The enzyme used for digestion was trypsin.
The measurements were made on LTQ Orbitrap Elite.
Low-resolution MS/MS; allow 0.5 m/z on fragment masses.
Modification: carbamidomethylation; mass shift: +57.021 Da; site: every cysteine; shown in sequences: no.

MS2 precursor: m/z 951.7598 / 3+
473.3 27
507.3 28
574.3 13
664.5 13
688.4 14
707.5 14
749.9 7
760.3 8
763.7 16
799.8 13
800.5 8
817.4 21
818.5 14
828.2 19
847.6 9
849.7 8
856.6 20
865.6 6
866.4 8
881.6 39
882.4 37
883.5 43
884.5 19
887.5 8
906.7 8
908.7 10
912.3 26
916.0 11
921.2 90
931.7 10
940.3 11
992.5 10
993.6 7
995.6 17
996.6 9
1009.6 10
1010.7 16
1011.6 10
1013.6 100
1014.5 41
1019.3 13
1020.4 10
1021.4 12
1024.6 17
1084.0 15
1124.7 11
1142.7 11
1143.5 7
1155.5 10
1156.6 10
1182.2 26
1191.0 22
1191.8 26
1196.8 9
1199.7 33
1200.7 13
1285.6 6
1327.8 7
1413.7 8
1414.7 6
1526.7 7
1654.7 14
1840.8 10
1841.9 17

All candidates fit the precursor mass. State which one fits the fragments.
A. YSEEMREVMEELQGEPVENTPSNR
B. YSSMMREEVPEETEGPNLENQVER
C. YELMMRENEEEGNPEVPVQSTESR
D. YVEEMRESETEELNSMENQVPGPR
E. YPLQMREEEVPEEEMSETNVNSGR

YSEEMREVMEELQGEPVENTPSNR (A). Matched b and y ion counts: 25 for A, 5 for B, 3 for C, 2 for D and 0 for E.

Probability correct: 99%
Marked peaks: y9 at 1013.6; b15²⁺ at 921.2; y9 iso1 at 1014.5; y11 at 1199.7; y9²⁺ at 507.3; y4 at 473.3; b20-H2O²⁺ at 1182.2; b20²⁺ at 1191.0; y7 at 817.4; b14²⁺ at 856.6; b13²⁺ at 828.2; y9-H2O at 995.6; b8 at 1024.6; y7 iso1 at 818.5; y6 at 688.4; b13 at 1654.7; b11²⁺ at 707.5; y11 iso1 at 1200.7; b17²⁺ at 1019.3; y12²⁺ at 664.5; y5 at 574.3; y10 at 1142.7; b9 at 1155.5; b15 at 1840.8; y9-H2O iso1 at 996.6; b14-H2O²⁺ at 847.6; y16-H2O²⁺ at 906.7; b11 at 1413.7; y7-NH3 at 800.5; b12 at 1526.7; y10 iso1 at 1143.5; y12 at 1327.8; b11 iso1 at 1414.7